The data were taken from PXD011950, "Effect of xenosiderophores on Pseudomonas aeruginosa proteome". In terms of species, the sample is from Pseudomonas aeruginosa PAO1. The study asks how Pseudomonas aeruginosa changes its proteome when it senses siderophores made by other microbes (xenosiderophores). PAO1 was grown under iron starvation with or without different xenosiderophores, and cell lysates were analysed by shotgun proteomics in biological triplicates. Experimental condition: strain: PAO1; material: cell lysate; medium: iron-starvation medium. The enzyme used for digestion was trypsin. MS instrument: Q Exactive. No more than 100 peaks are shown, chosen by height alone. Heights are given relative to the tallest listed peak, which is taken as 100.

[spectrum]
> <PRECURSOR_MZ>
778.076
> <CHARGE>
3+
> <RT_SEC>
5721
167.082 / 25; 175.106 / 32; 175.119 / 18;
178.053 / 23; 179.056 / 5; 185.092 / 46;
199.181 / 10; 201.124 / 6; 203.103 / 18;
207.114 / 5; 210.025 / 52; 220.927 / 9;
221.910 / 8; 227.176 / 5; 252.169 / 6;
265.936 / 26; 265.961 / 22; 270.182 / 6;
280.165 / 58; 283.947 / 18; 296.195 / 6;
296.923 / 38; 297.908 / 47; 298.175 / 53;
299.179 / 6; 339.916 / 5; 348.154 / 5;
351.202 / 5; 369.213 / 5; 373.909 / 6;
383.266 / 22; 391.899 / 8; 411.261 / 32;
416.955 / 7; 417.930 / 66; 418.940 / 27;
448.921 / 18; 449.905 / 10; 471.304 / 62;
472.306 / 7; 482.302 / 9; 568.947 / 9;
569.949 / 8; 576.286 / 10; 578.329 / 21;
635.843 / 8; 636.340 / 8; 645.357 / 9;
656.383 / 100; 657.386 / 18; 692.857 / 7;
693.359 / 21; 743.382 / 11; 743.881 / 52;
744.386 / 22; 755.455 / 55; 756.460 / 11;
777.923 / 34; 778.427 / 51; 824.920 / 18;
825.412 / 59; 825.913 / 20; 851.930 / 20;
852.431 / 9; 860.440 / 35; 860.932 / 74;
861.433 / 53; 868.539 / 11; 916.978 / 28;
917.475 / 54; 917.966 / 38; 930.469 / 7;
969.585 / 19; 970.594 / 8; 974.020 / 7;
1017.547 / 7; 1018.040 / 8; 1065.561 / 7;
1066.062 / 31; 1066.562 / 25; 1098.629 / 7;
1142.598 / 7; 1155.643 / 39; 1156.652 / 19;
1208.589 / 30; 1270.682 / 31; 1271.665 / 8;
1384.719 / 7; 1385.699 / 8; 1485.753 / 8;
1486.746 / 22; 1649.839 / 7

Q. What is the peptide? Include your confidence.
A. TTPSIIAYTNDGETLVGQPAKR 99%

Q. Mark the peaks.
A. y1 at 175.119; y4 at 471.304; y6 at 656.383; y7 at 755.455; y8 at 868.539; y9 at 969.585; y10 at 1098.629; y11 at 1155.643; y11++ at 578.329; y12 at 1270.682; y12++ at 635.843; y13 at 1384.719; y13++ at 692.857; y14 at 1485.753; y14++ at 743.382; y15++ at 824.920; y16++ at 860.440; y17++ at 916.978; y20++ at 1065.561; b2 at 203.103; y16-NH3++ at 851.930; b2-H2O at 185.092; a2 at 175.106; internal-LVG at 270.182; internal-PSI-H2O at 280.165; internal-PSI at 298.175; internal-PSII at 411.261; internal-PSIIAY at 645.357; internal-PSI isotope at 299.179; y4 isotope at 472.306; y12++ isotope at 636.340; y6 isotope at 657.386; y7 isotope at 756.460; y16-NH3++ isotope at 852.431; y17++ isotope at 917.475; y9 isotope at 970.594; y11 isotope at 1156.652

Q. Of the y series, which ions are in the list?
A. y1, y4, y6, y7, y8, y9, y10, y11, y12, y13, y14, y15, y16, y17 and y20.